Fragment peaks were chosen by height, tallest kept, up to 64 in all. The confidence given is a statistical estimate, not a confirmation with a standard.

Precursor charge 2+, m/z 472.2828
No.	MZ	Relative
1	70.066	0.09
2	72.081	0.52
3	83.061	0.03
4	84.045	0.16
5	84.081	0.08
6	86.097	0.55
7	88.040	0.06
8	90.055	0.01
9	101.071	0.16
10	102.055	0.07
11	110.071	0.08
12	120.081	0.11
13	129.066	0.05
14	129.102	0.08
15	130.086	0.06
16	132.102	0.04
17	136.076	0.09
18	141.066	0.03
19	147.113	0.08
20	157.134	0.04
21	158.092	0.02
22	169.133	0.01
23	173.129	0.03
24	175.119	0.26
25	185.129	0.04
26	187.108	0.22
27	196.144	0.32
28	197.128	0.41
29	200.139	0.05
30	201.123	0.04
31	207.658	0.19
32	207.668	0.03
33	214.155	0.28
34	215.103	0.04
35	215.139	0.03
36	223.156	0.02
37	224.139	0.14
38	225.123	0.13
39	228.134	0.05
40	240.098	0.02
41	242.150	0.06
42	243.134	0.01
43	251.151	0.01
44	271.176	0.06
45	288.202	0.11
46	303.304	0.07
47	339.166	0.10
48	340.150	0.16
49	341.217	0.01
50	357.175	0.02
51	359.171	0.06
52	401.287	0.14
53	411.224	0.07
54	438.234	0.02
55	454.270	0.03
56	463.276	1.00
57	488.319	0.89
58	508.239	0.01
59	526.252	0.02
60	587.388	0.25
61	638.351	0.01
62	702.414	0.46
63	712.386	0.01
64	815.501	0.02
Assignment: QLDVSLLR
Confidence: 99%
Modified residues: none
Chemical formula: C41H74N12O13
Theoretical neutral mass: 942.5498 Da
Precursor error: +1.3 ppm
Bond coverage: 7 of 7
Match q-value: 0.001
Organism: Mus musculus
Observed mass: 942.551 Da
Termini: one end was not made by the enzyme
Annotated peaks:
* 72.081 = imm V
* 84.045 = imm Q-NH3
* 86.097 = imm L/I
* 88.040 = imm D
* 101.071 = a1
* 158.092 = y1-NH3
* 173.129 = int SL-CO
* 175.119 = y1
* 187.108 = int VS
* 201.123 = int SL
* 214.155 = a2
* 215.103 = int DV
* 224.139 = b2-H2O
* 225.123 = b2-NH3
* 242.150 = b2
* 271.176 = y2-NH3
* 288.202 = y2
* 339.166 = b3-H2O
* 340.150 = b3-NH3
* 357.175 = b3
* 401.287 = y3
* 438.234 = b4-H2O
* 463.276 = parent-H2O++
* 488.319 = y4
* 526.252 = b5-NH3
* 587.388 = y5
* 638.351 = b6-H2O
* 702.414 = y6
* 815.501 = y7

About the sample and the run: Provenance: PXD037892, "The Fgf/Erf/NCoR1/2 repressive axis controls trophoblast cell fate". The sample material stems from Mus musculus. Conditions of this sample: strain: TSGFP trophoblast stem cell line; material: trophoblast stem cells; genotype: Tbl1x-3xFlag overexpression; treatment: PD0325901; dose: 3 µM; extract: anti-FLAG co-immunoprecipitation of nuclear extract, on-bead digest; method: Q Exactive HF. The sample was digested using trypsin. Tandem mass spectra were obtained by HCD.